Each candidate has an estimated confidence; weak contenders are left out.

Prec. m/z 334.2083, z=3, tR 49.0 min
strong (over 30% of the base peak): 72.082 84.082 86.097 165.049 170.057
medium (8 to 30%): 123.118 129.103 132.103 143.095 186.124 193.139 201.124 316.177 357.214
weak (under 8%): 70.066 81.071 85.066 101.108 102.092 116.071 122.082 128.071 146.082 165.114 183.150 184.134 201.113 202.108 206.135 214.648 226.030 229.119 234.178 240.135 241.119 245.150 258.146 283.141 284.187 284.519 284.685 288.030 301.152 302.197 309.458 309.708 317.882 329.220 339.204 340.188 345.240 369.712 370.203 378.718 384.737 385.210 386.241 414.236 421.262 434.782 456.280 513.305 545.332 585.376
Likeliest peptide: KEVVGKDLL
Confidence in the match: 99%
Theoretical neutral mass: 999.5964 Da | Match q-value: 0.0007 | Species: Homo sapiens | Precursor neutral mass: 999.603 Da
Fragment assignments:
72.082	Imm-V
84.082	Imm-K-NH3
86.097	Imm-L/I
101.108	a1
132.103	y1
240.135	b2-H2O
241.119	b2-NH3
258.146	b2
301.152	int GKD
329.220	a3
339.204	b3-H2O
340.188	b3-NH3
357.214	b3
369.712	b7-H2O^2
370.203	b7-NH3^2
378.718	b7^2
385.210	int EVVG
414.236	int GKDL
456.280	b4
513.305	b5
545.332	y5

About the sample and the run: Sample organism: Homo sapiens. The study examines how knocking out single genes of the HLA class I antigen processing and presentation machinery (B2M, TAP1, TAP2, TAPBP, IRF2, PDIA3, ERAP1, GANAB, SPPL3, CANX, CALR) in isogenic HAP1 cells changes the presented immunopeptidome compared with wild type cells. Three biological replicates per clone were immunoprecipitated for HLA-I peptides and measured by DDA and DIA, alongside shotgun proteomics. Sample details: strain: HAP1; material: cultured cells; extract: HLA class I immunopeptides (W6/32 immunoprecipitation). No protease was used to prepare these peptides. Fragmentation was carried out by HCD, with Q Exactive HF as the instrument.